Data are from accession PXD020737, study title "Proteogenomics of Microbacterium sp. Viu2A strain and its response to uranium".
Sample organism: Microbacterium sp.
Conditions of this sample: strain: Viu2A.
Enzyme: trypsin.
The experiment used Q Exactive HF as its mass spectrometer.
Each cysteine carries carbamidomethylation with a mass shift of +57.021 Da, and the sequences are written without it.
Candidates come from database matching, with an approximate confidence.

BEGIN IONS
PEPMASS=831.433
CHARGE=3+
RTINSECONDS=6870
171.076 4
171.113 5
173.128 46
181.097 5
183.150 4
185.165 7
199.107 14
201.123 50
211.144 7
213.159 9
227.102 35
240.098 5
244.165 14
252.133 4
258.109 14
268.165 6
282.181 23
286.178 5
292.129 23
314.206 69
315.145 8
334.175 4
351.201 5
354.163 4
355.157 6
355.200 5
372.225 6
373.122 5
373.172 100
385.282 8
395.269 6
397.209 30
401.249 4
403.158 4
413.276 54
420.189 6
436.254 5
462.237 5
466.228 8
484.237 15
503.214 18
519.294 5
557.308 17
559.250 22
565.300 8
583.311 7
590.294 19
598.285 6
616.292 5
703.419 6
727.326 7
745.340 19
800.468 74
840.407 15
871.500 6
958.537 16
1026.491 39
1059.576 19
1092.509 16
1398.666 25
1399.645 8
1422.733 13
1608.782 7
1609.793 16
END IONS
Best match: AVYQQPFEEIEVTSAPALFQPK
Confidence: very high, 99%
Intensity explained: 20%
Backbone bonds with an ion: 13 of 21
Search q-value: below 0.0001
Measured neutral mass: 2491.277 Da
Explained peaks: b2 171.113, y2 244.165, b3 334.175, y3-NH3 355.200, y3 372.225, y8++ 436.254, b4 462.237, y4 519.294, b5 590.294, y6 703.419, y7 800.468, y8 871.500, y9 958.537, y10 1059.576, b9 1092.509
Likely interfering peptide: SILVVPLGESVPDEQKEIWPEQ, charge 3, m/z 831.43; its peaks: b2 201.123, b3 314.206, y3 373.172, b4 413.276, y4 559.250